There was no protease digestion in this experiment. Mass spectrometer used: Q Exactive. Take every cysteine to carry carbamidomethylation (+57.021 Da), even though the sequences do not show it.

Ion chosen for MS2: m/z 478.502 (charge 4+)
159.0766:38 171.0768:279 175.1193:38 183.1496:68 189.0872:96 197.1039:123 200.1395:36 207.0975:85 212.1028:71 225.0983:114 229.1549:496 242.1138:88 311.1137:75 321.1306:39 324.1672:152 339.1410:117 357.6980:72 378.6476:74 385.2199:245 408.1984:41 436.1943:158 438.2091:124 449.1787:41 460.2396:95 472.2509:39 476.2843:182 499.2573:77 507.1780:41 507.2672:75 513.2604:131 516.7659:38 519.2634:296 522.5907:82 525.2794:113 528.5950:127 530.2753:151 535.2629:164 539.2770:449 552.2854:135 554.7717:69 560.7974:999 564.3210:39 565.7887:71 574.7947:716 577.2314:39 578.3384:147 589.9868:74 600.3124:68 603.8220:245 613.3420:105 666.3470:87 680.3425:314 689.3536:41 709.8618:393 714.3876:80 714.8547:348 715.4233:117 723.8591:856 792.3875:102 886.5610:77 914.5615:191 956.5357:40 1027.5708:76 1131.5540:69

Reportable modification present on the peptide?
Nope.

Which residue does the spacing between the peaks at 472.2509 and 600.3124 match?
The residue mass of glutamine (Q) is 128.0586, which matches the gap of 128.0615.

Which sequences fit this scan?
RLDSQYRASAPNSHVPL (0.99)

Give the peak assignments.
159.0766 internal AS; 197.1039 internal SH-CO; 212.1028 internal PN; 225.0983 internal SH; 229.1549 y2; 321.1306 internal NSH-H2O; 324.1672 internal SHV; 339.1410 internal NSH; 385.2199 b3; 436.1943 internal PNSH; 438.2091 internal NSHV; 460.2396 b7++; 472.2509 b4; 528.5950 b14+++; 530.2753 b9-H2O++; 535.2629 internal SQYR; 539.2770 b9++; 565.7887 b10-H2O++; 574.7947 b10++; 600.3124 b5; 680.3425 b12++; 714.8547 b13-H2O++; 723.8591 b13++; 792.3875 b14++; 1131.5540 b10-NH3

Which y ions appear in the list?
y2.

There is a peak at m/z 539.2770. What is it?
Ion b9++ is the peak at m/z 539.2770: the first 9 residues (RLDSQYRAS), charge 2+.